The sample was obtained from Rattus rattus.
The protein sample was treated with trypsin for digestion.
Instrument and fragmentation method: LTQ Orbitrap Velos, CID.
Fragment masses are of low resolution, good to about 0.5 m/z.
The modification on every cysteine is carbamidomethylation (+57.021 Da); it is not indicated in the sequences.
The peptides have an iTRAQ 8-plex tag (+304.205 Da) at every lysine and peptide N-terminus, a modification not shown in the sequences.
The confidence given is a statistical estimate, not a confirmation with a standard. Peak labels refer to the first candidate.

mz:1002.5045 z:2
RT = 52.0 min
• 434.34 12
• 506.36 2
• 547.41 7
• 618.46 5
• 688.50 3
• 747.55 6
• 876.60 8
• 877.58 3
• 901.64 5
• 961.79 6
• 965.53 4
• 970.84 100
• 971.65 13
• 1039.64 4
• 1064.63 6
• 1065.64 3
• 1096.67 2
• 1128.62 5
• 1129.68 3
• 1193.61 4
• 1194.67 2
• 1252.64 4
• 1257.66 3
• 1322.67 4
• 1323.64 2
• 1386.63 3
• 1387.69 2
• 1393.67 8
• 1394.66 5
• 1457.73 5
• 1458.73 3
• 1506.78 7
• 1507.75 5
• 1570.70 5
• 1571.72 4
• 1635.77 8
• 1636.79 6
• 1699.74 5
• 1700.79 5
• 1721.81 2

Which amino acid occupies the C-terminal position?
R, that is, arginine.

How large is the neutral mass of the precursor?
Subtract 1.00728 from the m/z and multiply the result by 2: 2002.994 Da.

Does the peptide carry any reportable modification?
Yes. On the peptide: oxidation on M10.

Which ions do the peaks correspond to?
506.36 y4, 965.53 y9, 1128.62 y10, 1257.66 y11, 1386.63 y12, 1457.73 y13, 1570.70 y14, 434.34 b1, 547.41 b2, 618.46 b3, 747.55 b4, 876.60 b5, 1039.64 b6, 1096.67 b7, 1252.64 b9, 877.58 b5 isotope, 1129.68 y10 isotope, 1387.69 y12 isotope, 1458.73 y13 isotope, 1571.72 y14 isotope

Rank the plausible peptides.
  EIAEEYGGVM(ox)VSFPR [0.99]

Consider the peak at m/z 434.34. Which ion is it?
m/z 434.34 = b1; the first residue (E), charge 1+.

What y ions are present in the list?
y4, y9, y10, y11, y12, y13 and y14.